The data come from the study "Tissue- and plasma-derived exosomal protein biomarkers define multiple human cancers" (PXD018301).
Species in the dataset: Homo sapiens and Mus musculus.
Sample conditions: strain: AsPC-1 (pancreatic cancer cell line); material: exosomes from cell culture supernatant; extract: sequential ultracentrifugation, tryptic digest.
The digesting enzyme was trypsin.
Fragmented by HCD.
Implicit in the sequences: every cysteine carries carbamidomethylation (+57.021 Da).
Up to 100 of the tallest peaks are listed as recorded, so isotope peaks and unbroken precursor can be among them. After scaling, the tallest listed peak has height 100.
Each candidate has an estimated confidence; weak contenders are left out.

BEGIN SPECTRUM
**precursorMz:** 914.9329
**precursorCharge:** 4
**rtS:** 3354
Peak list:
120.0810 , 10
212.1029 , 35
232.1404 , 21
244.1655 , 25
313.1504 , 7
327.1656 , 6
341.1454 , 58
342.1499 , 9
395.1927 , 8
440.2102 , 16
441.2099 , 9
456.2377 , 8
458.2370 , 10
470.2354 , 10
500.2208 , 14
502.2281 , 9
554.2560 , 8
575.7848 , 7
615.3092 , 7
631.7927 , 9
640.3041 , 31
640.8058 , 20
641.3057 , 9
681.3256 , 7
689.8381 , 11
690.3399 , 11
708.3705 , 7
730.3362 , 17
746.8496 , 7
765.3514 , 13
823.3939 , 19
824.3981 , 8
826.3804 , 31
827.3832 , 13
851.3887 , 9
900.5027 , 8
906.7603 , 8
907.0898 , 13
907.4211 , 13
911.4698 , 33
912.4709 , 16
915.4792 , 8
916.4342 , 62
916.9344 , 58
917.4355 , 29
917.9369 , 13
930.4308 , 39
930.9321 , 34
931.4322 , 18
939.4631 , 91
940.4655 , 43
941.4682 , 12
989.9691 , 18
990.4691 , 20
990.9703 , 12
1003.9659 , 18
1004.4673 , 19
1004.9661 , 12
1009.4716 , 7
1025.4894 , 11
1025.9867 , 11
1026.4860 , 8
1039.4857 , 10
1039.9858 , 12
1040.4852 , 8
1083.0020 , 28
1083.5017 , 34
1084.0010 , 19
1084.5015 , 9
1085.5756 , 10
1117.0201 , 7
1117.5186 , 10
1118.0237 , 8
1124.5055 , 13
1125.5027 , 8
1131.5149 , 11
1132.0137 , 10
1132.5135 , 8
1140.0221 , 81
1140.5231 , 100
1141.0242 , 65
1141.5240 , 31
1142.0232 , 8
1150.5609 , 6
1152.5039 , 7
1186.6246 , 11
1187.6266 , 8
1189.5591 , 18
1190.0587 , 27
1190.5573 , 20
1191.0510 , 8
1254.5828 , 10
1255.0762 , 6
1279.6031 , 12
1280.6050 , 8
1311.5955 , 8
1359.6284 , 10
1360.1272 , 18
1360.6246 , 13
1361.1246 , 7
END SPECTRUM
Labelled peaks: no assignments
Match: not identified